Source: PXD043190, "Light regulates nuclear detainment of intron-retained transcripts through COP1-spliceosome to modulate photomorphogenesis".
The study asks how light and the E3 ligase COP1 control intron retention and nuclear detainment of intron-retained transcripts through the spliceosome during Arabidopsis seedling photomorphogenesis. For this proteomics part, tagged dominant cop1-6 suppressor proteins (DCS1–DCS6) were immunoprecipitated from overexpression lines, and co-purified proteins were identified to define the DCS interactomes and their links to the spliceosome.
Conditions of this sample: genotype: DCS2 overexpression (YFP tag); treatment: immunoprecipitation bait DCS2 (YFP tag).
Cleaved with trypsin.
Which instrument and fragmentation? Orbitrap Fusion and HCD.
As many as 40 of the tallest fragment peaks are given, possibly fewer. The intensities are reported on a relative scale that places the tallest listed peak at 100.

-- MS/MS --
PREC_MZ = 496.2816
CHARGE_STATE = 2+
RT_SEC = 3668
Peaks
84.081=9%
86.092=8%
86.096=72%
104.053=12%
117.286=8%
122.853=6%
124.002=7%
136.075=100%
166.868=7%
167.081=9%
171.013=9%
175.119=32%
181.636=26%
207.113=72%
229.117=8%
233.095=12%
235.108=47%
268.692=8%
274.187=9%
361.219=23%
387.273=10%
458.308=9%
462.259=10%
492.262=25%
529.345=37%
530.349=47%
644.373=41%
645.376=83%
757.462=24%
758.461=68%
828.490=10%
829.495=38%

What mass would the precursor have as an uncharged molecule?
The value is 990.549 Da, the product of (m/z − 1.00728) and 2.

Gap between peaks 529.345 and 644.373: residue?
For a gap of 115.028, the match is aspartate (D), with residue mass 115.027.

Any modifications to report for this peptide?
No modifications to list.

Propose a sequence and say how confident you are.
YAIDAAIVR
Confidence in the match: secure

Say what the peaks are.
86.096 imm. L/I
136.075 imm. Y
175.119 y1
207.113 a2
229.117 int(ID)
235.108 b2
274.187 y2
387.273 y3
458.308 y4
529.345 y5
644.373 y6
757.462 y7
828.490 y8

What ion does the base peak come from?
What appears at m/z 136.075 is imm. Y, namely the immonium ion of tyrosine.

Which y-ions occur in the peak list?
y1, y2, y3, y4, y5, y6, y7 and y8.

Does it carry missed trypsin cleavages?
No site was missed.

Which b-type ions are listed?
b2.